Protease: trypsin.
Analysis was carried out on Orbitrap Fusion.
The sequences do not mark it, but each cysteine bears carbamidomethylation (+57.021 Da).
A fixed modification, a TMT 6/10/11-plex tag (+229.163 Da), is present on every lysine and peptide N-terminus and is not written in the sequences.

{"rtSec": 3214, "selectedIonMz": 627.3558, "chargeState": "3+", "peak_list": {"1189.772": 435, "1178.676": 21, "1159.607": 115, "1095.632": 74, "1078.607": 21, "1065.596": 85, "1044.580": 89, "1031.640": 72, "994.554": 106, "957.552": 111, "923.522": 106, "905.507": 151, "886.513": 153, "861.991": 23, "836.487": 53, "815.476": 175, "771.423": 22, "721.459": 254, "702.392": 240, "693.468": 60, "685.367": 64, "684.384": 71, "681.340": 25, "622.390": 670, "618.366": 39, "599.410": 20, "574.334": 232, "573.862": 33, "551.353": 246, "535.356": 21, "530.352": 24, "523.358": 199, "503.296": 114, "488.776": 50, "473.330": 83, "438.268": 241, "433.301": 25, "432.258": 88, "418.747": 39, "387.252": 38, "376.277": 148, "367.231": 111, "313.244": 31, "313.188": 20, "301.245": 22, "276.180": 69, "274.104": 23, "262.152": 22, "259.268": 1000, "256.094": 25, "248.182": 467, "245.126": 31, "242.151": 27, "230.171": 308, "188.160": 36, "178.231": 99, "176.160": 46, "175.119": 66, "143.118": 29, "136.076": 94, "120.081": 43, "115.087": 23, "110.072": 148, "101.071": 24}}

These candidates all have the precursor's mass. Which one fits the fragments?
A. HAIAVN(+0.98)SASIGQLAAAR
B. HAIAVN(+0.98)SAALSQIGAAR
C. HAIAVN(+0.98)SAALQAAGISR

HAIAVN(+0.98)SAALQAAGISR, choice C.

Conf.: 99%
Fragment matches:
  622.390 b4
  230.171 tag ion
  721.459 b5
  551.353 b3
  438.268 b2
  702.392 y7
  574.334 y6
  523.358 a3
  815.476 y8
  886.513 y9
  905.507 b7-H2O
  110.072 immonium H
  1159.607 y12
  503.296 y5
  367.231 b1
  957.552 y10
  923.522 b7
  994.554 b8
  1044.580 y11
  432.258 y4
  1065.596 b9
  684.384 y7-H2O
  276.180 b3++
  175.119 y1
  685.367 y7-NH3
  693.468 a5
  836.487 b6
  488.776 b8-H2O++
  418.747 b6++
  245.126 y2-NH3
  242.151 internal LQ
  256.094 internal N(+0.98)SA-H2O
  101.071 immonium Q
  274.104 internal N(+0.98)SA
  262.152 y2
  1178.676 b10
  313.188 internal ALQ